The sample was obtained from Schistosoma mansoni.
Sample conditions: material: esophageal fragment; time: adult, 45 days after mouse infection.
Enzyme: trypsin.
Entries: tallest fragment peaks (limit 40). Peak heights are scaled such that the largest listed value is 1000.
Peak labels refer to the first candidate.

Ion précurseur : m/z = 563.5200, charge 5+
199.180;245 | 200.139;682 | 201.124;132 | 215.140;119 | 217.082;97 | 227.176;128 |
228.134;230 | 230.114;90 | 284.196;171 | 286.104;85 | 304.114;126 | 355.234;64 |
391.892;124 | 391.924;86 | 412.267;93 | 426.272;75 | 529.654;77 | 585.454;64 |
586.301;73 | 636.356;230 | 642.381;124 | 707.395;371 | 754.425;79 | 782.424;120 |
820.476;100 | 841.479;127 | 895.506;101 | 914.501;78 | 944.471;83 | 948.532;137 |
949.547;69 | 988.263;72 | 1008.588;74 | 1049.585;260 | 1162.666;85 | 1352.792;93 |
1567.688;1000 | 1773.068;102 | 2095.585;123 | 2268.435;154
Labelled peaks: 412.27 -> y3 +HKK, 636.36 -> y5 +SH, 707.40 -> y6 +A, 820.48 -> y7 +L, 948.53 -> y9 +GA, 1049.59 -> y10 +T, 1162.67 -> y11 +I, 228.13 -> b2 +NL, 200.14 -> a2, 230.11 -> TGA internal, 286.10 -> SES-H2O internal, 304.11 -> SES internal, 426.27 -> PSLK internal, 586.30 -> PSLKC(+57.02) internal
Assignment: NLSESLPSLKC(+57.02)PVLLITGALASHHKK
Estimated confidence: 90%
Molecular formula: C125H213N35O36S
Monoisotopic mass: 2812.5633 Da
Matched intensity: 42%
Bonds covered: 8 of 25
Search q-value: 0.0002
Source protein: Ndr family, putative (A0A3Q0KBB7)
Species: Schistosoma mansoni
Residues the ladder does not order: N1-L2, S3-L15, G18-A19, S22-H23, H24-K26